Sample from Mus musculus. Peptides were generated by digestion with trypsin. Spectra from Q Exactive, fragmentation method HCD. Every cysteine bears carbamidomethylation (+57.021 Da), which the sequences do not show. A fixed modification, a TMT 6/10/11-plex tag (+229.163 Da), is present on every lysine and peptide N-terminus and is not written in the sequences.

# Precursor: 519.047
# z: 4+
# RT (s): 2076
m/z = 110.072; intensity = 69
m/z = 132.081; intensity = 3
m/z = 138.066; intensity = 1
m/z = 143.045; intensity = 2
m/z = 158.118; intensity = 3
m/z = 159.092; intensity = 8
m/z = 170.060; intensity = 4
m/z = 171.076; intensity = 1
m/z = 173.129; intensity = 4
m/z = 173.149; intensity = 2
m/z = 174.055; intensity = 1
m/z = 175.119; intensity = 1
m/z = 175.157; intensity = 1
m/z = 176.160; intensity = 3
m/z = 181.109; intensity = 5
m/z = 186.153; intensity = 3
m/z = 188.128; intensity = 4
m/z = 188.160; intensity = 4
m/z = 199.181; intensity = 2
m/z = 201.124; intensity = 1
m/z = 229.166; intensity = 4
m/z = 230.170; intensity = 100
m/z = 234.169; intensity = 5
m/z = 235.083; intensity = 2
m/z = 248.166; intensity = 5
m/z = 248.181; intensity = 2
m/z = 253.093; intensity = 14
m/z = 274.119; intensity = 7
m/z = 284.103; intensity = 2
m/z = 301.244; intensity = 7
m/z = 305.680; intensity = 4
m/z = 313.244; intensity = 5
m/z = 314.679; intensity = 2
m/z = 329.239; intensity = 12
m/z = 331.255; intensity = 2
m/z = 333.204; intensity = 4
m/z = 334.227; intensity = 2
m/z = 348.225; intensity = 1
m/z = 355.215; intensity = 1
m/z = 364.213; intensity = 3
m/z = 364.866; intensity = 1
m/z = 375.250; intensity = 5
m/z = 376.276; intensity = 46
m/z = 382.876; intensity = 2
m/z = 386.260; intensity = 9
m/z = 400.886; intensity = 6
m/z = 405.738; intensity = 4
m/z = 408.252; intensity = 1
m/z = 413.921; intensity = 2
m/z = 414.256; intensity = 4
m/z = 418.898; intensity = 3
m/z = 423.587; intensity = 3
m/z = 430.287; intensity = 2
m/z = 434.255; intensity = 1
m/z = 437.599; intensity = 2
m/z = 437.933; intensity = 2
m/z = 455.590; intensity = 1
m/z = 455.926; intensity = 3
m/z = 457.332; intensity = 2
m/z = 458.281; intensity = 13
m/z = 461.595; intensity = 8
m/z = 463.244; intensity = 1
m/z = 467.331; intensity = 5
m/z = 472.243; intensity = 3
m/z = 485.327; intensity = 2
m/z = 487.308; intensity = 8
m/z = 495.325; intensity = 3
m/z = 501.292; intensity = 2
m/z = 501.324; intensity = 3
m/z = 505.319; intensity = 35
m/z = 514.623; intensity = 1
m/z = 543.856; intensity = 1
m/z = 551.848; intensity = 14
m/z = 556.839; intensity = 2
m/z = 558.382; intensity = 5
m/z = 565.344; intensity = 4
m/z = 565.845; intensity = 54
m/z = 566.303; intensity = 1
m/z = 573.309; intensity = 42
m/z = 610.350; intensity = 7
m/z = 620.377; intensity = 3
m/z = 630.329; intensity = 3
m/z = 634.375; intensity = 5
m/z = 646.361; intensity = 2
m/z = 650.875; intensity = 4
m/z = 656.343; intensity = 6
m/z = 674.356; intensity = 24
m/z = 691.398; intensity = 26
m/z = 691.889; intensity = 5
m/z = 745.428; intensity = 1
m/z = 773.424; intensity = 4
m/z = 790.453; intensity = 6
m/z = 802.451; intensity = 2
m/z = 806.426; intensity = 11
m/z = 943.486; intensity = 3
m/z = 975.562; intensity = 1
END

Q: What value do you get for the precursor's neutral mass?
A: With 1.00728 as the proton mass, (m/z − 1.00728) × 4 = 2072.159 Da.

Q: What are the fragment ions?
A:
* 110.072 = Imm-H
* 159.092 = Imm-W
* 173.129 = int(TV-CO)
* 201.124 = int(TV)
* 230.170 = intact tag
* 253.093 = int(HD)
* 301.244 = a1
* 329.239 = b1
* 376.276 = y1
* 430.287 = a2
* 434.255 = y6+++
* 457.332 = int(VK)
* 458.281 = b2
* 461.595 = b8+++
* 463.244 = y5-H2O++
* 467.331 = int(KH-CO)
* 472.243 = y5++
* 487.308 = y2-H2O
* 495.325 = int(KH)
* 505.319 = y2
* 556.839 = b6-H2O++
* 558.382 = int(TVK)
* 565.845 = b6++
* 573.309 = b3
* 610.350 = int(KHD)
* 634.375 = b7++
* 646.361 = a4
* 650.875 = y6++
* 656.343 = b4-H2O
* 674.356 = b4
* 691.398 = y3
* 691.889 = b8++
* 745.428 = a5
* 773.424 = b5
* 806.426 = y4
* 943.486 = y5

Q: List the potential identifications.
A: VEDTVKHDWEK
Match confidence: very high, 99%